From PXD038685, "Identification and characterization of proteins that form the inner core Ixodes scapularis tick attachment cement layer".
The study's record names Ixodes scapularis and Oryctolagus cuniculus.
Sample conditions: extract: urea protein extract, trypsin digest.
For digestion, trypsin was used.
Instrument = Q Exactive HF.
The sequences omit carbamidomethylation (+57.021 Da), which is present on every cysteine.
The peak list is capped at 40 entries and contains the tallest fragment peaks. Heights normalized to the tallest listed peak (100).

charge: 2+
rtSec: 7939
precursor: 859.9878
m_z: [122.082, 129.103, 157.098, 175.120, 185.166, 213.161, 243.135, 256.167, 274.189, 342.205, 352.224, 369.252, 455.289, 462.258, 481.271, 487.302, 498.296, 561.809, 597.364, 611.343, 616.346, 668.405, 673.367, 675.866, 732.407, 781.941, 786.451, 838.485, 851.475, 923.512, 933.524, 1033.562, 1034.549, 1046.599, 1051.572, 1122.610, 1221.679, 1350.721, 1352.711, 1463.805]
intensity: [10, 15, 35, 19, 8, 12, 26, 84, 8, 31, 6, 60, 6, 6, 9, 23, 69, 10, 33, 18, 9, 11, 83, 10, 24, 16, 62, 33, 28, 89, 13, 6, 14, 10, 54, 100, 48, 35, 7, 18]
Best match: [Carbamyl]-LVLEVAQHLGENVVR
Confidence: probable, 85%
Could also be: other [unlikely, 15%]
Monoisotopic mass: 1717.9475 Da
Precursor error: +7.9 ppm
Bonds covered: 13 of 14
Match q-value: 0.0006
Protein: ATP synthase subunit beta (IscW_ISCW012509, B7QE46)
Residues: 130-144
Organism: Ixodes scapularis
Order taken from the database: N12-V13
Identified fragments: 1122.61 (y10), 923.51 (y8), 256.17 (b2), 673.37 (y6), 498.30 (b4), 786.45 (y7), 369.25 (b3), 1051.57 (y9), 1221.68 (y11), 157.10 (b1), 1350.72 (y12), 597.36 (b5), 342.21 (internal VLE), 851.48 (precursor-NH3++), 243.14 (internal LE), 732.41 (y13++), 487.30 (y4), 175.12 (y1), 1463.81 (y13), 611.34 (y11++), 781.94 (y14++), 129.10 (a1), 1034.55 (y9-NH3), 933.52 (b8), 213.16 (internal VL), 668.41 (b6), 1046.60 (b9), 561.81 (y10++), 675.87 (y12++), 616.35 (y5), 274.19 (y2), 185.17 (internal VL-CO), 462.26 (y8++), 1033.56 (y9-H2O)